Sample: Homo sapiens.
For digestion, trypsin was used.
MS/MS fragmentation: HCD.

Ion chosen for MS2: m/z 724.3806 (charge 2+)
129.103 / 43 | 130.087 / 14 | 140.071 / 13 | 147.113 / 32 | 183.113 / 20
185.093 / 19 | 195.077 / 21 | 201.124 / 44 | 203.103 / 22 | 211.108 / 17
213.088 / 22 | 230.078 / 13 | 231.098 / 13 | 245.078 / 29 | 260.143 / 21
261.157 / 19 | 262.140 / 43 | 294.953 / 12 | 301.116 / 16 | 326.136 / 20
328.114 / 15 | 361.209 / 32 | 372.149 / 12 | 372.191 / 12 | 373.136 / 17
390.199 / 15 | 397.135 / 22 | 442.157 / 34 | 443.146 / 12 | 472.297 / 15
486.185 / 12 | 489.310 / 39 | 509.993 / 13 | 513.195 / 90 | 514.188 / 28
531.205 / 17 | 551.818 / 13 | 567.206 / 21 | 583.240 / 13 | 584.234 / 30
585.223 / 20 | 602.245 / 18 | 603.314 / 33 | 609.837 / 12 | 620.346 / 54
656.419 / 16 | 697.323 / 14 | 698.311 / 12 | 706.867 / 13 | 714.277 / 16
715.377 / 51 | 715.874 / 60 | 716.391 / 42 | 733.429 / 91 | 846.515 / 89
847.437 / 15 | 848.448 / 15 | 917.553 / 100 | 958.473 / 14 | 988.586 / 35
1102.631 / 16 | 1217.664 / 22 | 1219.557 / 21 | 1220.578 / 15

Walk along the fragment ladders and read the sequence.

Neutral mass 1446.747 Da (precursor m/z 724.3806, 2+).

Starting from water plus a proton (19.018), the y series reads from the C-terminus:
y1 147.113: +128.095 = K
y2 262.140: +115.027 = D
y3 361.209: +99.069 = V
y5 620.346: +259.137 = possibly K + M (order not shown)
y6 733.429: +113.083 = L/I
y7 846.515: +113.086 = L/I
y8 917.553: +71.038 = A
y9 988.586: +71.033 = A
y10 1102.631: +114.045 = N
y11 1217.664: +115.033 = D
Taking the last y ion from MH+ leaves 230.09 = possibly E + T, or M + V (order not shown)

b series, N-terminal end first, starting from the mass of a proton (1.007):
b2 231.098: +230.091 = possibly E + T, or M + V (order not shown)
b(n) 531.205: +300.107 = possibly H + Y, or N + W (order not shown)
b(n) 602.245: +71.040 = A

Sequence with mass gaps: [230.091]DNAALL[259.137]VDK. L is written for L/I.

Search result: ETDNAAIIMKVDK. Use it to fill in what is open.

Gap 230.091 -> ET (230.090)
Gap 259.137 -> MK (259.135)
Whole peptide: calculated 1446.739 Da, measured 1446.747.

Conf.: confident
Fragment assignments:
129.10 → y1-H2O
130.09 → y1-NH3
147.11 → y1
203.10 → a2
213.09 → b2-H2O
230.08 → int(DN)
231.10 → b2
260.14 → int(MK)
262.14 → y2
301.12 → int(DNA)
328.11 → b3-H2O
361.21 → y3
372.15 → int(DNAA)
442.16 → b4-H2O
443.15 → b4-NH3
472.30 → int(IMKV)
513.20 → b5-H2O
531.21 → b5
551.82 → y10 2+
584.23 → b6-H2O
585.22 → b6-NH3
602.25 → b6
603.31 → y5-NH3
620.35 → y5
697.32 → b7-H2O
715.38 → prec-H2O 2+
715.87 → prec-H2O 2+ iso1
733.43 → y6
846.52 → y7
917.55 → y8
988.59 → y9
1102.63 → y10
1217.66 → y11